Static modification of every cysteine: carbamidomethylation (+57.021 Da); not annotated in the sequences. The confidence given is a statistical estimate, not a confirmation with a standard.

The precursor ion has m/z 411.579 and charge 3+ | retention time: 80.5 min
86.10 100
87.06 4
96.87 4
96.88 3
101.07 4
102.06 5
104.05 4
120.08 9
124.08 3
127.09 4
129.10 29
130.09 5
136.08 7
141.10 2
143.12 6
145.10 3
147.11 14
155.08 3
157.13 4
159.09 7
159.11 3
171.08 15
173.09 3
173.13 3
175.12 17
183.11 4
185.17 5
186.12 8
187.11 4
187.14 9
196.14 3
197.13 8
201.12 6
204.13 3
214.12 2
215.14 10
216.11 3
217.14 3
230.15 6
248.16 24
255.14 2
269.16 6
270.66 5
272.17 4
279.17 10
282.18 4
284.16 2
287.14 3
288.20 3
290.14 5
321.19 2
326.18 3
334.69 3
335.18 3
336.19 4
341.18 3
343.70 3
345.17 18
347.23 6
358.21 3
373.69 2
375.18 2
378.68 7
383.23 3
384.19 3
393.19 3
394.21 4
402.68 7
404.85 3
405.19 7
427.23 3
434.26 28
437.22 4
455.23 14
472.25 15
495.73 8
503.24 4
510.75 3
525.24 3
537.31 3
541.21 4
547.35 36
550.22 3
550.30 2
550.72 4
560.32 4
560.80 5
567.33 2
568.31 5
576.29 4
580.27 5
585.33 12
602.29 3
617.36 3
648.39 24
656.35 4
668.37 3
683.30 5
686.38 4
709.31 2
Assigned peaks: 86.10 immonium L/I, 547.35 y(5), 129.10 y(1)-H2O, 434.26 y(4), 648.39 y(6), 248.16 y(2), 472.25 b(5), 147.11 y(1), 455.23 b(5)-NH3, 585.33 b(6), 215.14 int IT, 187.14 int IT-CO, 197.13 int IT-H2O, 186.12 b(2), 201.12 int LS, 347.23 y(3), 269.16 b(3)-H2O, 230.15 y(2)-H2O, 130.09 y(1)-NH3, 568.31 b(6)-NH3, 686.38 b(7), 87.06 immonium N, 183.11 int LS-H2O, 187.11 int SV, 173.09 int TA, 287.14 int TAN, 159.11 int SV-CO, 173.13 int LS-CO, 358.21 b(4), 668.37 b(7)-H2O, 334.69 b(7)-H2O^2, 145.10 int TA-CO, 155.08 int TA-H2O, 343.70 b(7)^2, 341.18 b(4)-NH3, 335.18 b(7)-NH3^2, 567.33 b(6)-H2O
Proposed peptides:
1) GKTANITLSVTK - 99%
Molecular formula: C53H97N15O18; Bonds covered: 9 of 11

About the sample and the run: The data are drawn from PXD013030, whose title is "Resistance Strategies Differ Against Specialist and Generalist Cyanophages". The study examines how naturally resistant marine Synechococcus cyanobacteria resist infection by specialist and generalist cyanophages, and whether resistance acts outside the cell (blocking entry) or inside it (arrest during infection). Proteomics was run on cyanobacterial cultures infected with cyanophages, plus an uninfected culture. The sample: organism: Synechococcus; treatment: cyanophage infection. Enzyme: trypsin. Acquisition details: instrument Q Exactive, fragmentation HCD.